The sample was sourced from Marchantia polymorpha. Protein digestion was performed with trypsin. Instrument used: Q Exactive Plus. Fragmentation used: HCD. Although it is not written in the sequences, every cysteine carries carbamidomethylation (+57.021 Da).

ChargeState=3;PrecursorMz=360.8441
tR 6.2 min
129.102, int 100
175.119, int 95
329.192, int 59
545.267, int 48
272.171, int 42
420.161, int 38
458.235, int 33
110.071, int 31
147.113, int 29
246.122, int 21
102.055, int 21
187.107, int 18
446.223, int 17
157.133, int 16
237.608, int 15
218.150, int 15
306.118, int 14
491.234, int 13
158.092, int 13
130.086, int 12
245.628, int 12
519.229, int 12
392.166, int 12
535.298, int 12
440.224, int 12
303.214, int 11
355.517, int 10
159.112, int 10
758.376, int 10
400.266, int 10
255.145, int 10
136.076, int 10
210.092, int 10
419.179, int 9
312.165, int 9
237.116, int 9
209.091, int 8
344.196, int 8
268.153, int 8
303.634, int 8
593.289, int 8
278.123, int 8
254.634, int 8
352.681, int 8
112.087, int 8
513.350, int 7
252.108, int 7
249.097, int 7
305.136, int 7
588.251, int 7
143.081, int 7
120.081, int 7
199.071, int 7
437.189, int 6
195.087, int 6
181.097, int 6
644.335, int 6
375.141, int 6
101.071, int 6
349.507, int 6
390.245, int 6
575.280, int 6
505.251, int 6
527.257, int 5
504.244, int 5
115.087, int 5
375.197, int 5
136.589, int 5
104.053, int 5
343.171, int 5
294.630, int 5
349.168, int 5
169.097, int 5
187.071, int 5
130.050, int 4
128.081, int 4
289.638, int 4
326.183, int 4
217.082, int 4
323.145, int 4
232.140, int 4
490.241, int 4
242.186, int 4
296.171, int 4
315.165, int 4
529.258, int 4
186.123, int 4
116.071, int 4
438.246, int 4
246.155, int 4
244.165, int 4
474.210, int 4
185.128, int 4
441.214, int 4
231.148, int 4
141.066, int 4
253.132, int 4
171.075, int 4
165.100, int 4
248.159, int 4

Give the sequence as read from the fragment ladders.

Since the precursor at m/z 360.8441 has charge 3+, its neutral mass is 1079.510 Da.

The y series is read from the C-terminus and starts from water plus a proton (19.018):
y1 175.119: +156.101 = R
y2 272.171: +97.052 = P
y3 329.192: +57.021 = G
y4 458.235: +129.043 = E
y5 545.267: +87.032 = S
y6 644.335: +99.068 = V
y7 758.376: +114.041 = N
MH+ minus the last y ion: 322.14 = a gap, left open

b series from the N-terminal end, starting value H+ (1.007):
b? 323.145: +322.138 = a gap, left open
b? 437.189: +114.044 = N

Putting the steps together: <322.138>NVSEGPR. This is not a full sequence.

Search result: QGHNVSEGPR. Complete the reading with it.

Gap 322.138 -> QGH (322.139)
Peptide mass: 1079.511 Da (calculated).

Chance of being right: 99%
Peaks accounted for: y1 +R = 175.119, y2 +P = 272.171, y2^2 = 136.589, y3 +G = 329.192, y3^2 = 165.100, y4 +E = 458.235, y5 +S = 545.267, y6 +V = 644.335, y7 +N = 758.376, b3 +QGH = 323.145, b4 +N = 437.189, y2-NH3 = 255.145, y3-NH3 = 312.165, y4-H2O = 440.224, y5-H2O = 527.257, b3-H2O = 305.136, b3-NH3 = 306.118, b4-H2O = 419.179, b4-NH3 = 420.161, b4-H2O^2 = 210.092, b5-NH3 = 519.229, b6-NH3^2 = 303.634, a1 = 101.071, a2 = 158.092, int VS-CO = 159.112, int VS-H2O = 169.097, int EG = 187.071, int VS = 187.107, int GH = 195.087, int SE-H2O = 199.071, int SE = 217.082, int HN = 252.108, Imm-E = 102.055, Imm-H = 110.071, Imm-R-NH3 = 112.087